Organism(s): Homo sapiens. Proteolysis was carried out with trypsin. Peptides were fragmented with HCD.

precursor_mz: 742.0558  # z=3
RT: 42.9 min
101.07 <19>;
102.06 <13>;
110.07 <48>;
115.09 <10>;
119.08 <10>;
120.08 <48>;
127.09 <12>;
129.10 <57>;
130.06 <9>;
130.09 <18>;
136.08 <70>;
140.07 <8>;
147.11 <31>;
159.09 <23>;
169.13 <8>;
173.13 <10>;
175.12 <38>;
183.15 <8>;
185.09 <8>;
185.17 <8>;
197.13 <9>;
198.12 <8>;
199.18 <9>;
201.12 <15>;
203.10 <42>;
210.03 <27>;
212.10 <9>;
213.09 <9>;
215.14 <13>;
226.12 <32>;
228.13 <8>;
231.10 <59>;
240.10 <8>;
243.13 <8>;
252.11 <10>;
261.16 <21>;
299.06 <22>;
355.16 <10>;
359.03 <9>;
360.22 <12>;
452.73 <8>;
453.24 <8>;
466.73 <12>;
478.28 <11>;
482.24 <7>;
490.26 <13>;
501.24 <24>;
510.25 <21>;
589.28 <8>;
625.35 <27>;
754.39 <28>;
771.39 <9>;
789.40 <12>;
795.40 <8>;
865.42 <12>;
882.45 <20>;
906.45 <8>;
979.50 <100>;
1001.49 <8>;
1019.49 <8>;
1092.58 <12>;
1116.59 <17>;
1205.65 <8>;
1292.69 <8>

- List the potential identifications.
  1) TEISLHNHSLLPQEFGFVR (99%)

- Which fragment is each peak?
  101.07 Q immonium, 102.06 E immonium, 110.07 H immonium, 120.08 F immonium, 173.13 internal IS-CO, 175.12 y1, 198.12 internal PQ-CO, 201.12 internal IS, 203.10 a2, 213.09 b2-H2O, 226.12 internal PQ, 231.10 b2, 252.11 internal HN, 355.16 internal PQE, 466.73 b8++, 478.28 y4, 490.26 y8++, 501.24 b9-H2O++, 510.25 b9++, 625.35 y5, 754.39 y6, 795.40 b7, 865.42 y7-NH3, 882.45 y7, 979.50 y8, 1001.49 b9-H2O, 1019.49 b9, 1092.58 y9, 1292.69 y11

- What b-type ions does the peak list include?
  b2, b7, b8 and b9.

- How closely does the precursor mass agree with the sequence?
  The calculated m/z is 742.0552, so the error is +0.9 ppm.